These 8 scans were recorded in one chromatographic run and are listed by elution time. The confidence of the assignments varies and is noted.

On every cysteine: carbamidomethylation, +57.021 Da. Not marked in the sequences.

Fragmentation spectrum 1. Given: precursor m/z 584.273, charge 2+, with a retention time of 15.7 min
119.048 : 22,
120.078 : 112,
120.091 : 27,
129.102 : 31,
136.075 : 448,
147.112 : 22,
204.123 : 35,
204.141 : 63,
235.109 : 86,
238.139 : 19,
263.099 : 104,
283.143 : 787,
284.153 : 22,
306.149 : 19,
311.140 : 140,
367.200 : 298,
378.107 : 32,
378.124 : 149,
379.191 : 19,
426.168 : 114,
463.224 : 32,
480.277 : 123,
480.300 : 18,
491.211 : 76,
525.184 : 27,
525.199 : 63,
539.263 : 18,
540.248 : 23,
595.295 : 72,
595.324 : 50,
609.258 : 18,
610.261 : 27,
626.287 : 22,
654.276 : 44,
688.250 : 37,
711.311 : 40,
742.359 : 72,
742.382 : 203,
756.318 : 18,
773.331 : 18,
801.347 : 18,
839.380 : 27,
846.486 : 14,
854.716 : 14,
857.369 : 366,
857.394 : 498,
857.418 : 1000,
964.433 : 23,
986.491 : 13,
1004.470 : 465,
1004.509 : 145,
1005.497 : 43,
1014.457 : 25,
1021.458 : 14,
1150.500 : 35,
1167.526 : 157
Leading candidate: YFDFDIYGK (prob. 99%)
Calculated mass: 1166.5284 Da | Matched intensity: 52% | Cleavages seen: 6 of 8 | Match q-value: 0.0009
Fragment matches: {"y1-H2O": 129.102, "imm(Y)": 136.075, "y1": 147.112, "a2": 283.143, "b2": 311.140, "y3": 367.200, "b3": 426.168, "y4": 480.277, "internal DFDI": 491.211, "internal FDFD": 525.199, "b5": 688.250, "y6": 742.382, "b6": 801.347, "y7-H2O": 839.380, "y7": 857.394, "y8": 1004.470}

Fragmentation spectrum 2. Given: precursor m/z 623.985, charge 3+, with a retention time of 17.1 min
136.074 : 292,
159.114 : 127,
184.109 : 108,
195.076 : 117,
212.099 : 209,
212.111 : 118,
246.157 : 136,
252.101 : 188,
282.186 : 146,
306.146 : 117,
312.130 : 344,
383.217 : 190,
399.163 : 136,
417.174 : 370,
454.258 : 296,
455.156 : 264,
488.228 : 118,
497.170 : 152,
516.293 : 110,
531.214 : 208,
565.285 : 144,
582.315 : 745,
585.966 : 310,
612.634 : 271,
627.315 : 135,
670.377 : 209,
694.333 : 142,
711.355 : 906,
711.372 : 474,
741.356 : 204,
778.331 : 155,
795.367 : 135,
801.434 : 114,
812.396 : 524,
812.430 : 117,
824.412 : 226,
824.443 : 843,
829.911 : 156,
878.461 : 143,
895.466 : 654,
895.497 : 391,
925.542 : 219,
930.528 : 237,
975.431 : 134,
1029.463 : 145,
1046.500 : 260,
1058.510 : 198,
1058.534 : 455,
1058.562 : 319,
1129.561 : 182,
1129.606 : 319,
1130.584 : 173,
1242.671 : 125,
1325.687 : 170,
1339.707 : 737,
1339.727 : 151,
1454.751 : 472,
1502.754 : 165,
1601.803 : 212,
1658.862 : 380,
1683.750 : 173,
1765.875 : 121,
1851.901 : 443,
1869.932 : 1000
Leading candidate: NPGFDPLAYAIEQAHAR (prob. 99%)
Calculated mass: 1868.9169 Da | Matched intensity: 62% | Cleavages seen: 15 of 16 | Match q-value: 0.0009
Fragment matches: {"imm(Y)": 136.074, "a2": 184.109, "b2-NH3": 195.076, "y2": 246.157, "b3-NH3": 252.101, "internal AYA": 306.146, "y3": 383.217, "b4-NH3": 399.163, "y4": 454.258, "b5": 531.214, "y10++": 565.285, "y5": 582.315, "y16+++": 585.966, "internal PGFDPL": 627.315, "y6-NH3": 694.333, "y6": 711.355, "b7": 741.356, "b8-NH3": 795.367, "b8": 812.396, "y7": 824.443, "y15++": 829.911, "y16++": 878.461, "y8": 895.466, "b10-NH3": 1029.463, "b10": 1046.500, "y9": 1058.534, "y10": 1129.561, "y11": 1242.671, "y12": 1339.707, "y13": 1454.751, "y14": 1601.803, "y15": 1658.862, "parent": 1869.932}

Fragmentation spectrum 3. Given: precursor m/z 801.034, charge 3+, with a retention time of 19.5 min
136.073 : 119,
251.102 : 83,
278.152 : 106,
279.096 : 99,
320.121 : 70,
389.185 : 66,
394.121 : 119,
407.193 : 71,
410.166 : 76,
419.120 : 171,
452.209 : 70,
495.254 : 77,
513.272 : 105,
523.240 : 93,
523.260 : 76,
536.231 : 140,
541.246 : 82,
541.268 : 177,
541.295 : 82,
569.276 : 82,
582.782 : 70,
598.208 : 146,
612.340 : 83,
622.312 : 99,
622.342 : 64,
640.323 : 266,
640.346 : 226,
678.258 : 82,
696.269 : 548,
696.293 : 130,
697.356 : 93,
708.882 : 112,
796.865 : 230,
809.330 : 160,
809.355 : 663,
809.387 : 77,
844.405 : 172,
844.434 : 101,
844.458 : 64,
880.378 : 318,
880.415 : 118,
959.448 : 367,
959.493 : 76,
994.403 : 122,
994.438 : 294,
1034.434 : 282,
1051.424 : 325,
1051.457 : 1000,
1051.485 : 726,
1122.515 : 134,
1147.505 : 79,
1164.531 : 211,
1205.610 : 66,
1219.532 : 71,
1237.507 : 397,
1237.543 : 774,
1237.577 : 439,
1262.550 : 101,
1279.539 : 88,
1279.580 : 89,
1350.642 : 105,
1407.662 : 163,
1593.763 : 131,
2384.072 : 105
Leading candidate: APDGSIVGFDYDIGNALCEEMK (prob. 99%)
Calculated mass: 2400.0614 Da | Matched intensity: 59% | Cleavages seen: 15 of 21 | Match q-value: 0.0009
Fragment matches: {"internal DY-CO": 251.102, "y2": 278.152, "internal DY": 279.096, "y3-H2O": 389.185, "y3": 407.193, "b5-H2O": 410.166, "a6": 513.272, "b6-H2O": 523.260, "y4": 536.231, "b6": 541.268, "y10++": 582.782, "a7": 612.340, "b7-H2O": 622.312, "b7": 640.323, "y5-H2O": 678.258, "y5": 696.269, "b8": 697.356, "y6": 809.355, "b9": 844.434, "y7": 880.378, "b10": 959.448, "y8": 994.438, "y9-NH3": 1034.434, "y9": 1051.457, "b11": 1122.515, "y10-NH3": 1147.505, "y10": 1164.531, "b12-H2O": 1219.532, "b12": 1237.543, "y11-NH3": 1262.550, "y11": 1279.580, "b13": 1350.642, "b14": 1407.662}

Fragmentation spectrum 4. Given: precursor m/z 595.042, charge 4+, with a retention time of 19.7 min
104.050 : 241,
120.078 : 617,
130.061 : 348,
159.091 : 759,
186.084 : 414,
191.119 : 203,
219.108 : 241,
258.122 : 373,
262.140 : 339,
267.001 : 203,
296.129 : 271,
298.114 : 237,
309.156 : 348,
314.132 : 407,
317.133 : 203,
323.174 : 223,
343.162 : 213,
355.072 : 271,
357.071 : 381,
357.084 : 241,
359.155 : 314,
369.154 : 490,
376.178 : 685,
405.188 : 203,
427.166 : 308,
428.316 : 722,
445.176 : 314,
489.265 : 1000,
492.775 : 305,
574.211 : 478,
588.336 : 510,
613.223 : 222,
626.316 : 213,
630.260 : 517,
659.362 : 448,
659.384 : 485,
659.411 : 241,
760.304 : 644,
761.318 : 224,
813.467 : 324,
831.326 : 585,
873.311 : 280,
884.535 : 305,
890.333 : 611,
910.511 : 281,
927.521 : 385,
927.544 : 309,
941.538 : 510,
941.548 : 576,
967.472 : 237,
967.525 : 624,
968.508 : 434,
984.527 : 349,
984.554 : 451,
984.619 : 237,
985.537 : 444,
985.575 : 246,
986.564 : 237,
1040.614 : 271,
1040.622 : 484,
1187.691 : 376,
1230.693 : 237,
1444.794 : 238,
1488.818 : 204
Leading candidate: ANMPNEM(ox)EWAFVGPKAVLNDK (prob. 85%); or ANM(ox)PNEMEWAFVGPKAVLNDK (prob. 15%)
These differ only in where the modification sits.
Calculated mass: 2376.1242 Da | Matched intensity: 31% | Cleavages seen: 12 of 20 | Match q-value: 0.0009
Fragment matches, assuming the first: {"imm(M)": 104.050, "imm(F)": 120.078, "imm(W)": 159.091, "b2": 186.084, "y2": 262.140, "b3": 317.133, "internal LND": 343.162, "y3-NH3": 359.155, "y3": 376.178, "y4": 489.265, "y5": 588.336, "y6": 659.362, "y8": 884.535, "y9": 941.538, "y10": 1040.614, "y11": 1187.691, "y13": 1444.794}

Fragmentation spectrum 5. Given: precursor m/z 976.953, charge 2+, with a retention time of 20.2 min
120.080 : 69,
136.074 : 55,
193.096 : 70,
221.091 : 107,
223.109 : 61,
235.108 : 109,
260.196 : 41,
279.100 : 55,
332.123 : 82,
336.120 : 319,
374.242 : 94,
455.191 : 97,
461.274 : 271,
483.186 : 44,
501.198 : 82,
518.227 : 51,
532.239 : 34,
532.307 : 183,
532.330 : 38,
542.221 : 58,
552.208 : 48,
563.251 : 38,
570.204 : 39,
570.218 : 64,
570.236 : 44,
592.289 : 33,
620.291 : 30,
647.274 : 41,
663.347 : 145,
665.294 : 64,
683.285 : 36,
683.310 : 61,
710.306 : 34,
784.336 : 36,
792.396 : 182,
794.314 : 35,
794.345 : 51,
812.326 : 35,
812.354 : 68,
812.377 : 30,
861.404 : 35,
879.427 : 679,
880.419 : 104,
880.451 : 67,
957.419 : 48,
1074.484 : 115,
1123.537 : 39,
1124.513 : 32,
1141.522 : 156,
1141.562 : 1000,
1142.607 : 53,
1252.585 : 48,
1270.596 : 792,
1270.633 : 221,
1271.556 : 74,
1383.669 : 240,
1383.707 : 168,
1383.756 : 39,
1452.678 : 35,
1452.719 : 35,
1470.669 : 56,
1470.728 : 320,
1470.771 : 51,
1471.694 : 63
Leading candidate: GYDFSLEYVSEMASNLK (prob. 50%); or GYDFSLEYVSEMASNIK (prob. 50%)
I/L variants: identical fragment masses.
Fragment matches, assuming the first: {"imm(F)": 120.080, "imm(Y)": 136.074, "a2": 193.096, "b2": 221.091, "internal FS": 235.108, "y2": 260.196, "internal YD": 279.100, "b3": 336.120, "y3": 374.242, "a4": 455.191, "y4": 461.274, "b4": 483.186, "y5": 532.307, "b5-H2O": 552.208, "b5": 570.218, "y6": 663.347, "b6-H2O": 665.294, "b6": 683.310, "y7": 792.396, "b7-H2O": 794.345, "b7": 812.354, "y8-H2O": 861.404, "y8": 879.427, "b9": 1074.484, "y10-H2O": 1123.537, "y10-NH3": 1124.513, "y10": 1141.562, "y11-H2O": 1252.585, "y11": 1270.596, "y12": 1383.669, "y13-H2O": 1452.719, "y13": 1470.728}

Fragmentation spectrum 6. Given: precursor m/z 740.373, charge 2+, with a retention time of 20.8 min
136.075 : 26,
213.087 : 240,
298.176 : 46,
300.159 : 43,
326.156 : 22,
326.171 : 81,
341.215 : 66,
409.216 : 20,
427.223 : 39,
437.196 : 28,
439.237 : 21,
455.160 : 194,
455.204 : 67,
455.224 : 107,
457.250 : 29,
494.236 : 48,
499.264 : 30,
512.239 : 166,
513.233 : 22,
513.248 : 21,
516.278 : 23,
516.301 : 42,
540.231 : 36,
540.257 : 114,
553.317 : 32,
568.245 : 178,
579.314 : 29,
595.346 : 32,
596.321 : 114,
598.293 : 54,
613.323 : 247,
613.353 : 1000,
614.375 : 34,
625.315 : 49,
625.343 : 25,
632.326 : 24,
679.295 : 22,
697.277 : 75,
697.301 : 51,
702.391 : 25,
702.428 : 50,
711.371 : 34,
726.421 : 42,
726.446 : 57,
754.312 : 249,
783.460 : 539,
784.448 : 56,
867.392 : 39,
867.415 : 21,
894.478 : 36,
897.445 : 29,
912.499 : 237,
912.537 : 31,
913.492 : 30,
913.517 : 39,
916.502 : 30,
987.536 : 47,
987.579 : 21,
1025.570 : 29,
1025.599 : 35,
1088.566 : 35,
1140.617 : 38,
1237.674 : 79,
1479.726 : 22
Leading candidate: (pyro)-QMPDLEGLPPMLR (prob. 99%)
Calculated mass: 1478.7262 Da | Matched intensity: 65% | Cleavages seen: 8 of 12 | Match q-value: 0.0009
Fragment matches: {"internal PD": 213.087, "internal PPM": 326.156, "internal PDL": 326.171, "internal LPPM": 439.237, "b4": 455.160, "y4-NH3": 499.264, "internal PDLEG": 512.239, "y4": 516.301, "b5": 568.245, "y5-NH3": 596.321, "y5": 613.353, "b6": 697.277, "y6": 726.421, "b7": 754.312, "y7": 783.460, "b8": 867.392, "y8-H2O": 894.478, "y8": 912.499, "y9": 1025.570, "y10": 1140.617, "y11": 1237.674}

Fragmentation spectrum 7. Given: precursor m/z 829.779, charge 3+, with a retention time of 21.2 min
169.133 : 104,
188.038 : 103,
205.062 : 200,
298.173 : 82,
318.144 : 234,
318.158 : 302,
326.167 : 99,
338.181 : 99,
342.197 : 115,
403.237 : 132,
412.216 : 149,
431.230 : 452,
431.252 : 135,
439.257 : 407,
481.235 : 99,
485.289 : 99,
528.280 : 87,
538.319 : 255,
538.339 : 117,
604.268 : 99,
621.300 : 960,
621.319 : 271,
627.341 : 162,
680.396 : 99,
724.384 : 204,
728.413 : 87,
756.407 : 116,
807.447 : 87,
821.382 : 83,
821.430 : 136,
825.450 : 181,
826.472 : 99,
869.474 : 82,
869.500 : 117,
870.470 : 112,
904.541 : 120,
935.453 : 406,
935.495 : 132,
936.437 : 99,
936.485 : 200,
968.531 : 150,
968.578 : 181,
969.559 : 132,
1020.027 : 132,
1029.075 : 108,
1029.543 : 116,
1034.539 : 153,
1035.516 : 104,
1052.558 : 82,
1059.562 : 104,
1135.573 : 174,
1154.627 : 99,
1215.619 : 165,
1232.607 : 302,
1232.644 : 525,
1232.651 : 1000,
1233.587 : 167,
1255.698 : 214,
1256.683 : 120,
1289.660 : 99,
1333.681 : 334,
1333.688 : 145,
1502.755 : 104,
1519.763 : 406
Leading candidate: GM(ox)ILPVELVWTPTVNSLPGEYR (prob. 99%)
Calculated mass: 2486.2879 Da | Matched intensity: 53% | Cleavages seen: 17 of 21 | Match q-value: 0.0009
Fragment matches: {"b2": 205.062, "b3": 318.144, "y2": 338.181, "a4": 403.237, "internal PTVN": 412.216, "b4": 431.230, "internal LPVE": 439.257, "b5": 528.280, "internal PVELV": 538.319, "y5-NH3": 604.268, "y5": 621.300, "b6": 627.341, "b7": 756.407, "y7": 821.430, "b8": 869.474, "y8": 935.453, "b9": 968.531, "y18-H2O++": 1020.027, "y9": 1034.539, "y10": 1135.573, "b10": 1154.627, "y21++": 1215.619, "y11": 1232.644, "b11": 1255.698, "y12": 1333.681, "y13-NH3": 1502.755, "y13": 1519.763}

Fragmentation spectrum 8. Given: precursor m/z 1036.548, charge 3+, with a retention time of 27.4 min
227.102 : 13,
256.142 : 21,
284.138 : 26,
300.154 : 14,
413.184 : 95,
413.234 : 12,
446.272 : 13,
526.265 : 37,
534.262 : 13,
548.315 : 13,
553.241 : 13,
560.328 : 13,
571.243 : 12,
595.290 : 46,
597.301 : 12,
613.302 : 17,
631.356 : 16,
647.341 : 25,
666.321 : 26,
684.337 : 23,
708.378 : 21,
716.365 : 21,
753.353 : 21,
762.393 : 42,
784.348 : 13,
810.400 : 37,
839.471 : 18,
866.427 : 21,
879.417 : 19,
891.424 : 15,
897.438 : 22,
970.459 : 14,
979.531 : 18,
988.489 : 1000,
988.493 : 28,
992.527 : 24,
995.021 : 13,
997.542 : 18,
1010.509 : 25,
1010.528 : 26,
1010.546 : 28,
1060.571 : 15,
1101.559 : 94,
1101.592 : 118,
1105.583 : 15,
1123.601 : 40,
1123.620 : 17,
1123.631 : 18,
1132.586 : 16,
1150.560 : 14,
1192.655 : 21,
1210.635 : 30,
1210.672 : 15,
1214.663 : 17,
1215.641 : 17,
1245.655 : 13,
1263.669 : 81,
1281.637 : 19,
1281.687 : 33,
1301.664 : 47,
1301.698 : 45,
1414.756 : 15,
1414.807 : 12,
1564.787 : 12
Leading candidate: LLADYAYSLLSAPWEISLLPEMANGTLR (prob. 99%)
Calculated mass: 3106.6049 Da | Matched intensity: 71% | Cleavages seen: 18 of 27 | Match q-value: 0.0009
Fragment matches: {"internal PE": 227.102, "internal PW-CO": 256.142, "internal PW": 284.138, "internal LAD": 300.154, "internal PWE": 413.184, "b4": 413.234, "y4": 446.272, "internal PWEI": 526.265, "internal PWEIS": 613.302, "y6": 631.356, "b6": 647.341, "y7": 762.393, "b7": 810.400, "b8-H2O": 879.417, "y8": 891.424, "b8": 897.438, "y9-H2O": 970.459, "y9": 988.489, "b9-H2O": 992.527, "b9": 1010.528, "y10": 1101.559, "b10-H2O": 1105.583, "b10": 1123.601, "b11": 1210.635, "y11": 1214.663, "b12-H2O": 1263.669, "b12": 1281.687, "y12": 1301.698, "y13": 1414.756, "b14": 1564.787}

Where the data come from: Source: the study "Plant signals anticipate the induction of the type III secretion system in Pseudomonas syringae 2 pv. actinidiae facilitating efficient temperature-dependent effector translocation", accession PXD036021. The sample comes from Pseudomonas syringae. Cleaved with trypsin. Run on TripleTOF 5600.